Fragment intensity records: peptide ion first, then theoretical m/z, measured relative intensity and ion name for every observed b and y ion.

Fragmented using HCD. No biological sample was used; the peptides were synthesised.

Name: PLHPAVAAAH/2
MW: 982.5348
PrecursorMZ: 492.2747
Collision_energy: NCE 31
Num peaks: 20
156.077 62 y1
211.144 5 b2
227.114 15 y2
298.151 9 y3
318.677 13 y7 2+
348.203 56 b3
369.188 10 y4
379.221 1 b8 2+
387.206 65 y8 2+
443.748 4 y9 2+
468.257 6 y5
516.293 2 b5
539.294 8 y6
615.361 3 b6
636.346 100 y7
686.398 3 b7
757.436 7 b8
773.405 8 y8
828.473 13 b9
886.489 1 y9

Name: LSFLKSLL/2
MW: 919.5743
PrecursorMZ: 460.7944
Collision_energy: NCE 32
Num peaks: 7
201.123 100 b2
348.192 71 b3
460.313 97 y4
573.397 60 y5
589.371 94 b5
720.465 45 y6
807.497 48 y7

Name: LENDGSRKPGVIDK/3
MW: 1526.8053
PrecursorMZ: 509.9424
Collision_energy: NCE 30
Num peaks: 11
147.113 6 y1
243.134 14 b2
262.140 11 y2
375.224 5 y3
531.314 1 y5
577.302 2 b11 2+
586.325 16 y11 2+
628.366 5 y6
643.347 100 y12 2+
707.868 68 y13 2+
1153.596 2 b11

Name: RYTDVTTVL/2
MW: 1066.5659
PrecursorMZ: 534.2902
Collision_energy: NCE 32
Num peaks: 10
132.102 25 y1
231.170 25 y2
318.161 4 b5 2+
368.685 3 b6 2+
421.219 3 b3
536.246 85 b4
635.315 51 b5
736.362 26 b6
837.410 100 b7
936.479 24 b8

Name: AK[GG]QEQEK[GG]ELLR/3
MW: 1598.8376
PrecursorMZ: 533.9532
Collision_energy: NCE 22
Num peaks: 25
175.119 16 y1
286.145 2 b4 2+
288.203 15 y2
314.182 26 b2
350.175 7 b5 2+
386.737 23 y5 2+
401.287 21 y3
414.696 5 b6 2+
442.241 23 b3
451.259 18 y6 2+
515.288 100 y7 2+
530.330 54 y4
535.765 32 b7 2+
571.283 16 b4
579.809 15 y8 2+
600.286 15 b8 2+
643.839 48 y9 2+
656.828 12 b9 2+
699.342 13 b5
713.370 11 b10 2+
764.908 7 y10 2+
772.468 15 y5
828.385 9 b6
901.510 10 y6
1029.569 2 y7

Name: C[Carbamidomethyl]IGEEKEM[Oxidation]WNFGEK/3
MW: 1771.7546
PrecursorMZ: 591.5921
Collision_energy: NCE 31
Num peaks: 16
147.113 16 y1
274.122 15 b2
276.155 3 y2
331.143 4 b3
333.177 13 y3
480.245 10 y4
592.774 14 y9 2+
594.288 11 y5
657.295 17 y10 2+
721.816 5 y11 2+
750.327 100 y12 2+
780.367 12 y6
806.869 9 y13 2+
927.403 9 y7
1056.446 9 y8
1184.541 3 y9

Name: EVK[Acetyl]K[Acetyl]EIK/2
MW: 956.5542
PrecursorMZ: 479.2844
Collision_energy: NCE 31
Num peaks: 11
147.113 55 y1
229.118 4 b2
260.197 39 y2
365.229 43 y5 2+
389.239 23 y3
399.224 5 b3
414.763 6 y6 2+
559.345 100 y4
569.329 5 b4
729.451 83 y5
828.519 2 y6